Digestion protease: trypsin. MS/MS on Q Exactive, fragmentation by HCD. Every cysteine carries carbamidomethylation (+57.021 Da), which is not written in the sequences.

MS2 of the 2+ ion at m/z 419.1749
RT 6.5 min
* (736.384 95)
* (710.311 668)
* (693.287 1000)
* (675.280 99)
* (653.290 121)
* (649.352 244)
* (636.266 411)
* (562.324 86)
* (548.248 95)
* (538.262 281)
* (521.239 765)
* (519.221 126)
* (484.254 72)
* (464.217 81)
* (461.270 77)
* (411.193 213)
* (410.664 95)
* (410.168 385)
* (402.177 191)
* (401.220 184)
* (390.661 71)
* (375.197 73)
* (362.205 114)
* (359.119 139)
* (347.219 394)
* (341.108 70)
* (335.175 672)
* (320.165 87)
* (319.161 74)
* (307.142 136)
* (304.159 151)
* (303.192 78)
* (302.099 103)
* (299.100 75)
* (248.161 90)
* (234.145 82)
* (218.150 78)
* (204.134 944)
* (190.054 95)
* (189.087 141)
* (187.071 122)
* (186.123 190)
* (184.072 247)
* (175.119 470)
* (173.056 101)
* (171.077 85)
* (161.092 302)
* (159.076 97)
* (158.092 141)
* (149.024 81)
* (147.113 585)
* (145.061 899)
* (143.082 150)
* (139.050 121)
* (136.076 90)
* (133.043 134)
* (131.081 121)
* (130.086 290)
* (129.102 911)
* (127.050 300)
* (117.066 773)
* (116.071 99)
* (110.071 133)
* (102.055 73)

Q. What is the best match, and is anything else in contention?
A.
1. GSGDGEMGK - 99%

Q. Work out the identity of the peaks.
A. 102.055 [immonium E]; 117.066 [a2]; 127.050 [b2-18]; 129.102 [y1-18]; 130.086 [y1-17]; 145.061 [b2]; 147.113 [y1]; 159.076 [internal GE-28]; 173.056 [internal GD]; 184.072 [b3-18]; 186.123 [y2-18]; 187.071 [internal GE]; 204.134 [y2]; 299.100 [b4-18]; 302.099 [internal DGE]; 335.175 [y3]; 359.119 [internal GDGE]; 390.661 [y8^2+]; 410.168 [parent-18^2+]; 410.664 [parent-17^2+]; 464.217 [y4]; 521.239 [y5]; 636.266 [y6]; 675.280 [y7-18]; 693.287 [y7]

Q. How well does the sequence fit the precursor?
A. theoretical_mz=419.1740; error=+2.2 ppm.

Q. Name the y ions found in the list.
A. y1, y2, y3, y4, y5, y6, y7 and y8.